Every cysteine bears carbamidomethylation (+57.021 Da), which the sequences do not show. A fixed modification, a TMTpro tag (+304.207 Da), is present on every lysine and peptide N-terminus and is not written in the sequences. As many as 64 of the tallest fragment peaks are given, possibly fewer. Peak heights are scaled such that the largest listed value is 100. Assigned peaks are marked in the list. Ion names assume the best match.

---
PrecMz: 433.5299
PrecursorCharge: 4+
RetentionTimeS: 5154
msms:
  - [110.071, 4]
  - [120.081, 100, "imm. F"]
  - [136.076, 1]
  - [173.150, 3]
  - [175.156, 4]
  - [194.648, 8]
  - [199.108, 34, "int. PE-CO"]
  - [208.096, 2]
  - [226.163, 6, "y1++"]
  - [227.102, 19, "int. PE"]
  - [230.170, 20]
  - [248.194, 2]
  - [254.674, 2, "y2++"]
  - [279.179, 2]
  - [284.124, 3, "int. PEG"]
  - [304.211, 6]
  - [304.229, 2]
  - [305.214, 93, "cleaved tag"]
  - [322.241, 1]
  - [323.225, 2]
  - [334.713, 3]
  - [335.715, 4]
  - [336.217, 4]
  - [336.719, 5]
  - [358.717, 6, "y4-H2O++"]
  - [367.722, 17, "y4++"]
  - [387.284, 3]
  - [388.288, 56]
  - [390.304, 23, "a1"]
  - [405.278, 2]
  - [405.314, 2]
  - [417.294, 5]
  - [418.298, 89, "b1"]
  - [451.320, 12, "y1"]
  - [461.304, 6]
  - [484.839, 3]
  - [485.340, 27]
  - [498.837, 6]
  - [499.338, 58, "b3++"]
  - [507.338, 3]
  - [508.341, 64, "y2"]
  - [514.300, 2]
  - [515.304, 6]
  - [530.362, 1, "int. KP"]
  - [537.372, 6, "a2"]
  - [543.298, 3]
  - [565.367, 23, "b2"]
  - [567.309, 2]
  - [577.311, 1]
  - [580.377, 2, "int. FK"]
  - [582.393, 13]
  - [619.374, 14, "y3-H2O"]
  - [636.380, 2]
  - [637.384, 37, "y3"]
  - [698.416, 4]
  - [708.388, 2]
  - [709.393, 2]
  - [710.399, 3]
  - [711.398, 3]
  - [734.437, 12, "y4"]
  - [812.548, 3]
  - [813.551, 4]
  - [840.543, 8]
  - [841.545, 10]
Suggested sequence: LFKPEGK
Probability correct: 99%
PTMs: only the fixed ones
Calculated monoisotopic mass: 1730.0912 Da
Intensity explained: 71%
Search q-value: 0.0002
Source protein: Myozenin-2 (MYOZ2, Q9NPC6)
Species: Homo sapiens
Measured neutral mass: 1730.090 Da
Order not shown by the fragments: none

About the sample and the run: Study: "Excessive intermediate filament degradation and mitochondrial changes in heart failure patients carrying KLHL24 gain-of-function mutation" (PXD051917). Sample origin: Homo sapiens. Enzyme used for proteolysis: trypsin. Instrument: Orbitrap Exploris 480 (fragmentation by HCD).